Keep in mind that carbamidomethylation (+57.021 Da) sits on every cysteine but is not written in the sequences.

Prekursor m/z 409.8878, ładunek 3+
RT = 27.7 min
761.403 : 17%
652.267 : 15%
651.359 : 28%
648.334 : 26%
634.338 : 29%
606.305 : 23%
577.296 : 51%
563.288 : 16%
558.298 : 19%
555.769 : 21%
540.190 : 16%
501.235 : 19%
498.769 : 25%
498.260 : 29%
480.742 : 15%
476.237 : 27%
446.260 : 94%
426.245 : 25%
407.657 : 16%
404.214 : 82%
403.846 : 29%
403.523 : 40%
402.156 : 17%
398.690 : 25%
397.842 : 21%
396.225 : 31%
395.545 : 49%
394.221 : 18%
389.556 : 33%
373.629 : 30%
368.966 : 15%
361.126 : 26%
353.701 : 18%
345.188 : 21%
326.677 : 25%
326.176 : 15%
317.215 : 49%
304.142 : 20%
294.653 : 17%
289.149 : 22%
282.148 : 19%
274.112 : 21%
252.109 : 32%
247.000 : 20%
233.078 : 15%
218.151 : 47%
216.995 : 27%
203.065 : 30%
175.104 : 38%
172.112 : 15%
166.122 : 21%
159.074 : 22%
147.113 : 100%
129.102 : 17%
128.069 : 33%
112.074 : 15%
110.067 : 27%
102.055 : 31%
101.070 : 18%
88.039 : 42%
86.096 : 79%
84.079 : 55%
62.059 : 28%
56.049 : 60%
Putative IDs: {"SAHIK(carb)AMEVAK": 0.85}
PTMs: carbamylation on K5
Molecular formula: C52H90N16O16S
Mass error: -2.1 ppm
Intensity explained: 41%
Bond coverage: 7 of 10
Source protein: fructokinase (L484_003616, W9RP12)
Protein positions: 155-165
Residues whose order the peaks leave open: S1-A2, H3-K5
Peaks accounted for: y1 = 147.11 | y2 = 218.15 | y3 = 317.22 | y4 = 446.26 | y5 = 577.30 | y5^2 = 289.15 | y6 = 648.33 | b2 = 159.07 | b6 = 651.36 | b6^2 = 326.18 | y1-H2O = 129.10 | b5-NH3 = 563.29 | b5-NH3^2 = 282.15 | b6-NH3 = 634.34 | precursor-NH3^3 = 404.21 | imm. K-NH3 = 84.08 | imm. L/I = 86.10 | imm. E = 102.06

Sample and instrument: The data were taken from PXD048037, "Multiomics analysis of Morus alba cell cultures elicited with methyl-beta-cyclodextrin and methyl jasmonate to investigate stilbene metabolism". The sample material stems from Morus alba. The protease used was trypsin. Acquired on 6550 iFunnel Q-TOF LC/MS with CID.